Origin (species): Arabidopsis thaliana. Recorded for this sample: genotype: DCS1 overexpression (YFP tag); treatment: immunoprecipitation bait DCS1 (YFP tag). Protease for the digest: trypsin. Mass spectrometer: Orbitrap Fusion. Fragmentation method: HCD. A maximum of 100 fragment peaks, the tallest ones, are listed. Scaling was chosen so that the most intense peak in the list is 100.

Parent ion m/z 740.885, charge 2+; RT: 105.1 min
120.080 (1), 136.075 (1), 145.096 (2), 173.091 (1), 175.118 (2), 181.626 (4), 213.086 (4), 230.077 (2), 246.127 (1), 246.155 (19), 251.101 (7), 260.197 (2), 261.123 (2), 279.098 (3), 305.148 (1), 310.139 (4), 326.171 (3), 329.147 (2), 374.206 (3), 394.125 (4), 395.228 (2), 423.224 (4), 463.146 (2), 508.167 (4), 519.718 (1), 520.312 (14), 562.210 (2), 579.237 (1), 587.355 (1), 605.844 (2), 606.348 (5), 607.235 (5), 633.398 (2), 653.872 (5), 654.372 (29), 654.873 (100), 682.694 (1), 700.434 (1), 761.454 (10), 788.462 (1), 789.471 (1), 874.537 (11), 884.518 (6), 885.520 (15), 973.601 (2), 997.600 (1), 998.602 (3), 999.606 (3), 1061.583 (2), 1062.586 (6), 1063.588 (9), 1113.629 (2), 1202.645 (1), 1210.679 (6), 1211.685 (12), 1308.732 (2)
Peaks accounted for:
| m/z | ion |
|---|---|
| 260.197 | y2 +LK |
| 520.312 | y4 +PY |
| 633.398 | y5 +L |
| 761.454 | y7 +GA |
| 874.537 | y8 +I |
| 973.601 | y9 +V |
| 279.098 | b2 +DY |
| 394.125 | b3 +D |
| 508.167 | b4 +N |
| 607.235 | b5 +V |
| 251.101 | a2 |
| 579.237 | a5 |
| 136.075 | imm. Y |
Candidate peptides:
#1 DYDNVIGALPYLK (confident, 99%)
Mods: none
Elemental formula: C69H105N15O21
Theoretical neutral mass: 1479.7609 Da
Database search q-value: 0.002
Protein's organism: Arabidopsis thaliana
Observed mass: 1479.755 Da
Residues the ladder does not order: D1-Y2, G7-A8, P10-Y11, L12-K13